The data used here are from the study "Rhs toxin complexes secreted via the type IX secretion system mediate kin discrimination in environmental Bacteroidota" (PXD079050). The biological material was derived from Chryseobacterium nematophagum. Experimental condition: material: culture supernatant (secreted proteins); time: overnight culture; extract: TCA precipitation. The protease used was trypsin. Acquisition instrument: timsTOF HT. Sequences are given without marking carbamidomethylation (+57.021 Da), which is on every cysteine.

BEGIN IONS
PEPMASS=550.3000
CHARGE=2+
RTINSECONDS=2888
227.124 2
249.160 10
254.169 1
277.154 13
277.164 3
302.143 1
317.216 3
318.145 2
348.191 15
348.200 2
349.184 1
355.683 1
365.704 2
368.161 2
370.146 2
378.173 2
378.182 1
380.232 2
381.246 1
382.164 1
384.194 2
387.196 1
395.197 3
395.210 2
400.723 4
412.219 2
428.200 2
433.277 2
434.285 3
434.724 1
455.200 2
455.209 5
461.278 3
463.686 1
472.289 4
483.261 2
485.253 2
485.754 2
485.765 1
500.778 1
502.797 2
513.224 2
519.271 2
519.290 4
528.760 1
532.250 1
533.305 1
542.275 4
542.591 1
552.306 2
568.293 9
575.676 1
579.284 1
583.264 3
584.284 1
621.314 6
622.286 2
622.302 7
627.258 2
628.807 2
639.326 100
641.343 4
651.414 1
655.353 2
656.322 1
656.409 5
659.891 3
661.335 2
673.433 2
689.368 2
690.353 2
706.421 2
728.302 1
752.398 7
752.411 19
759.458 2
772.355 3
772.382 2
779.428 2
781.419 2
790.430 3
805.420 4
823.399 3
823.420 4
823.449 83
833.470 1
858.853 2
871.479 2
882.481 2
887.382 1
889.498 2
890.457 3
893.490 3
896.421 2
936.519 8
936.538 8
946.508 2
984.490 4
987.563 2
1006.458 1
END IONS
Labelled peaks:
m/z 395.210: y(3)
m/z 542.275: y(4)
m/z 639.326: y(5)
m/z 752.411: y(6)
m/z 823.449: y(7)
m/z 412.219: y(7)++
m/z 936.538: y(8)
m/z 277.154: b(2)
m/z 348.191: b(3)
m/z 461.278: b(4)
m/z 378.173: y(3)-NH3
m/z 622.302: y(5)-NH3
m/z 249.160: a(2)
m/z 368.161: FGY internal
First choice: YLALPFGYR
Reliability: 0.99
Chemical formula: C55H78N12O12
Calculated mass: 1098.5862 Da
Precursor mass error: -0.7 ppm
Intensity explained: 57%
Bonds covered: 6 of 8
Protein's organism: Chryseobacterium nematophagum
Observed mass: 1098.585 Da